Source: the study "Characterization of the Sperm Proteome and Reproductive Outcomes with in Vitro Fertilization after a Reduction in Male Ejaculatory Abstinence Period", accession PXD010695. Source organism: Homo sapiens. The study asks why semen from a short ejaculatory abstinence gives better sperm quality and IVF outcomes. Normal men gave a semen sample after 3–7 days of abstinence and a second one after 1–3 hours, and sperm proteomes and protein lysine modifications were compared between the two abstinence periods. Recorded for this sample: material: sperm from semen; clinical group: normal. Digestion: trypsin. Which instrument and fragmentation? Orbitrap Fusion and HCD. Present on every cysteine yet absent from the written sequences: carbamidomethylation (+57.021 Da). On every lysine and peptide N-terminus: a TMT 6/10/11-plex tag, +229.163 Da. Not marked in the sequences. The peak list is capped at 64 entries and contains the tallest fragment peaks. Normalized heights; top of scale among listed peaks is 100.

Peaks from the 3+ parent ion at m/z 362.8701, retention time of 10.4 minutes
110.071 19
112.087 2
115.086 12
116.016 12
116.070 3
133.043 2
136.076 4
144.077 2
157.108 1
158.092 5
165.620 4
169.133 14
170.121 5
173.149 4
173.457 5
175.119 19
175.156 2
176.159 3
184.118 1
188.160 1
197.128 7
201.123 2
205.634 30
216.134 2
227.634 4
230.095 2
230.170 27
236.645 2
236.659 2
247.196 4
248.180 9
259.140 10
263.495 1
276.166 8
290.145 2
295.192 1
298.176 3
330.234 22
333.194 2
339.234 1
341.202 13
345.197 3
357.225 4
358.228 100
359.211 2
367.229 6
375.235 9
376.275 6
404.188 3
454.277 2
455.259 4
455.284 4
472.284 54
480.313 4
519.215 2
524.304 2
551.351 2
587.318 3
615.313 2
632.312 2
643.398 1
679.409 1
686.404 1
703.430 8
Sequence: QPCPVTR 99%
Molecular formula: C43[13C]4H80N13[15N]O13S
Calculated mass: 1085.5855 Da
Cleavages seen: 6 of 6
Species: Homo sapiens
Neutral mass: 1085.588 Da
Annotation:
358.228 b1
472.284 y4
230.170 cleaved tag
330.234 a1
175.119 y1
169.133 internal PV-CO
259.140 y2-NH3
375.235 y3
276.166 y2
197.128 internal PV
158.092 y1-NH3
455.259 y4-NH3
357.225 y3-H2O
455.284 b2
587.318 a3
298.176 internal PVT
615.313 b3
133.043 immonium C(cam)
112.087 immonium R-NH3
236.645 y4++
454.277 y4-H2O
632.312 y5
201.123 internal VT
157.108 y1-H2O